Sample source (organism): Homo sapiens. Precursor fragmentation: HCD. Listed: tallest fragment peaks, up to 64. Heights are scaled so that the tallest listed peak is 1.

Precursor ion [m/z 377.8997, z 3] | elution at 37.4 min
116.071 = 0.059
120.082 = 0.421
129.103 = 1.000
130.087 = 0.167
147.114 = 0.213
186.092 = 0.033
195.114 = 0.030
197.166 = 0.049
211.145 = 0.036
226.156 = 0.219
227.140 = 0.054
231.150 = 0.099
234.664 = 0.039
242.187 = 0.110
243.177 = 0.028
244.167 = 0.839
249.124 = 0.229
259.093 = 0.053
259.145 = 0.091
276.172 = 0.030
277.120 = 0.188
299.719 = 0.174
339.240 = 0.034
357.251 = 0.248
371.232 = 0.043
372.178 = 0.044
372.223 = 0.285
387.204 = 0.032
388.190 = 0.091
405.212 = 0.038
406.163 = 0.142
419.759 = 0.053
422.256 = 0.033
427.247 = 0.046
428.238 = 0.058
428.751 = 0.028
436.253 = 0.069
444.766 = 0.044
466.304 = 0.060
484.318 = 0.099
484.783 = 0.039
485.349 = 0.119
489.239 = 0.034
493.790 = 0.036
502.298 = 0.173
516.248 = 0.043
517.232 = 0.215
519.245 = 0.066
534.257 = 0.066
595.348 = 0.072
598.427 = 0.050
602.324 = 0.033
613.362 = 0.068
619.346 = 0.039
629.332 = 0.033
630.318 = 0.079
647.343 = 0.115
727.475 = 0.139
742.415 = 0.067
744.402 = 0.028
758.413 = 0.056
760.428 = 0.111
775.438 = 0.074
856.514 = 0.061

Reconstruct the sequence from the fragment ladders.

The 3+ precursor ion, m/z 377.8997, has neutral mass 1130.677 Da.

y-ion ladder, read starting at the C-terminus, from H2O plus a proton (19.018):
y1 147.114: +128.096 = K
y2 244.167: +97.053 = P
y3 357.251: +113.084 = L/I
y4 485.349: +128.098 = K
y5 598.427: +113.078 = L/I
y6 727.475: +129.048 = E
y7 856.514: +129.039 = E
MH+ minus the last y ion: 275.17 = a gap that may be F + K (this step gives no order)

Here is the b series, read from the N-terminus and starting from a proton (1.007):
b2 276.172: +275.165 = a gap that may be F + K (this step gives no order)
b3 405.212: +129.040 = E
b4 534.257: +129.045 = E
b5 647.343: +113.086 = L/I
b6 775.438: +128.095 = K
Difference between MH+ less water and the last b ion: 338.24 = an unread stretch

That gives <gap 275.165>EELKLPK; these steps do not settle the rest. Leu and Ile weigh the same, so both are written L.

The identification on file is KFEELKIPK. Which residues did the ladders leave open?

The gap of 275.165 is KF, calculated 275.163.
Calculated mass 1130.670 Da; observed 1130.677 Da.

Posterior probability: 99%
Ions assigned:
120.082	immonium F
129.103	y1-H2O
130.087	y1-NH3
147.114	y1
211.145	int. IP
226.156	y2-H2O
227.140	y2-NH3
234.664	y4-NH3²⁺
242.187	int. LK
243.177	y4²⁺
244.167	y2
249.124	int. FE-CO
259.093	int. EE
259.145	b2-NH3
276.172	b2
277.120	int. FE
299.719	y5²⁺
339.240	y3-H2O
357.251	y3
371.232	int. ELK
372.178	int. EEL
372.223	prec-NH3³⁺
387.204	b3-H2O
388.190	b3-NH3
405.212	b3
406.163	int. FEE
419.759	y7-H2O²⁺
436.253	b7-NH3²⁺
444.766	b7²⁺
484.318	int. ELKI
484.783	b8-NH3²⁺
485.349	y4
502.298	y8²⁺
516.248	b4-H2O
517.232	b4-NH3
519.245	int. FEEL
534.257	b4
598.427	y5
619.346	a5
629.332	b5-H2O
630.318	b5-NH3
647.343	b5
727.475	y6
758.413	b6-NH3
775.438	b6
856.514	y7